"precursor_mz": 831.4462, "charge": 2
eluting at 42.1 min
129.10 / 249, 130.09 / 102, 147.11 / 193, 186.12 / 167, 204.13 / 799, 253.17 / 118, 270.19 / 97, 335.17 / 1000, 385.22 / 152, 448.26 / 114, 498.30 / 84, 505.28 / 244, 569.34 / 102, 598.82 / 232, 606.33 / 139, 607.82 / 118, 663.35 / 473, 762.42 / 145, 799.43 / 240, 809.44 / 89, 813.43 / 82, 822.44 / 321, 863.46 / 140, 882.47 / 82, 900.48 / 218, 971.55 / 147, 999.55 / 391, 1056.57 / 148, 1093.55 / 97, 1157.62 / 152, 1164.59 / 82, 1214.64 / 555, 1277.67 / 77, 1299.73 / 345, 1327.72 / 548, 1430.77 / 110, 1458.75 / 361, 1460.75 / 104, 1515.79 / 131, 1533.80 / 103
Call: IRDIATETVGTGIMGK [very high, 99%]
Modified residues: none
Share of listed intensity explained: 96%
Backbone bonds with an ion: 13 of 15
From protein: Inositol polyphosphate 5-phosphatase OCRL (OCRL, Q01968)
Protein positions: 336-351
Protein's organism: Homo sapiens
Measured neutral mass: 1660.878 Da
Assigned peaks:
129.10 / 249 (y1-H2O), 130.09 / 102 (y1-NH3), 147.11 / 193 (y1), 186.12 / 167 (y2-H2O), 204.13 / 799 (y2), 253.17 / 118 (b2-NH3), 270.19 / 97 (b2), 335.17 / 1000 (y3), 385.22 / 152 (b3), 448.26 / 114 (y4), 498.30 / 84 (b4), 505.28 / 244 (y5), 569.34 / 102 (b5), 598.82 / 232 (b12-H2O(2+)), 606.33 / 139 (y6), 607.82 / 118 (b12(2+)), 663.35 / 473 (y7), 762.42 / 145 (y8), 799.43 / 240 (b7), 809.44 / 89 (n/a), 813.43 / 82 (n/a), 822.44 / 321 (precursor-H2O(2+)), 863.46 / 140 (y9), 882.47 / 82 (b8-H2O), 900.48 / 218 (b8), 971.55 / 147 (a9), 999.55 / 391 (b9), 1056.57 / 148 (b10), 1093.55 / 97 (y11), 1157.62 / 152 (b11), 1164.59 / 82 (y12), 1214.64 / 555 (b12), 1277.67 / 77 (y13), 1299.73 / 345 (a13), 1327.72 / 548 (b13), 1430.77 / 110 (a14), 1458.75 / 361 (b14), 1460.75 / 104 (n/a), 1515.79 / 131 (b15), 1533.80 / 103 (n/a)

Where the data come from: The sample was sourced from Homo sapiens. Dissociation method: HCD.